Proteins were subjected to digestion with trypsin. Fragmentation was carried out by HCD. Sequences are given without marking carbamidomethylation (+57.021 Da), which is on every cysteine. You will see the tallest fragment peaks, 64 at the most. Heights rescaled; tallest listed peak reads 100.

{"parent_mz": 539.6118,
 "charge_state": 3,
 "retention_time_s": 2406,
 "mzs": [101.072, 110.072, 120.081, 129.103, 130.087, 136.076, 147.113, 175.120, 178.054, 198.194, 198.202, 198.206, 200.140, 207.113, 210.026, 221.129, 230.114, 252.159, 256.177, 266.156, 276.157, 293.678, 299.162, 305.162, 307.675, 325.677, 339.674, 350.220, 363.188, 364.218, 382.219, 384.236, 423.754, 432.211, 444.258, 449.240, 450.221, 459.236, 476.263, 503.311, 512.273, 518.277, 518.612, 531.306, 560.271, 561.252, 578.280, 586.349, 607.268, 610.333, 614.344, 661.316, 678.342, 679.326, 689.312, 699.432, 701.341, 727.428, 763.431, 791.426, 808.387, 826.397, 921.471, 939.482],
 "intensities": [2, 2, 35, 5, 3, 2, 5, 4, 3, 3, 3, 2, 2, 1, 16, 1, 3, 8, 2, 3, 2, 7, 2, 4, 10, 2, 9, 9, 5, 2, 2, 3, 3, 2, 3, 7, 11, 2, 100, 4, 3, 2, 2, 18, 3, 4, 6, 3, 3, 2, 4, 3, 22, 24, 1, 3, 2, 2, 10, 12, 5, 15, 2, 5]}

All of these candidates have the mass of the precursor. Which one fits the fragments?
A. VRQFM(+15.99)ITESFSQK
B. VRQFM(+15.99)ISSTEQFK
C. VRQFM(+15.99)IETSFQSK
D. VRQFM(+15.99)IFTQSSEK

D (VRQFM(+15.99)IFTQSSEK).

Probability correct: 0.99
What each peak is: imm(Q) (101.072); imm(F) (120.081); y1-H2O (129.103); y1-NH3 (130.087); y1 (147.113); internal TQ (230.114); b2 (256.177); b4++ (266.156); y2 (276.157); b5++ (339.674); y3 (363.188); b3 (384.236); y4-H2O (432.211); y4 (450.221); a4 (503.311); p-CH4SO+++ (518.277); p-CH4SO+++ 13C (518.612); b4 (531.306); y5-H2O (560.271); y5-NH3 (561.252); y5 (578.280); b5-CH4SO (614.344); b5-NH3 (661.316); b5 (678.342); y6 (679.326); b6-CH4SO (727.428); a6 (763.431); b6 (791.426); y7-H2O (808.387); y7 (826.397); b7-NH3 (921.471); y8 (939.482)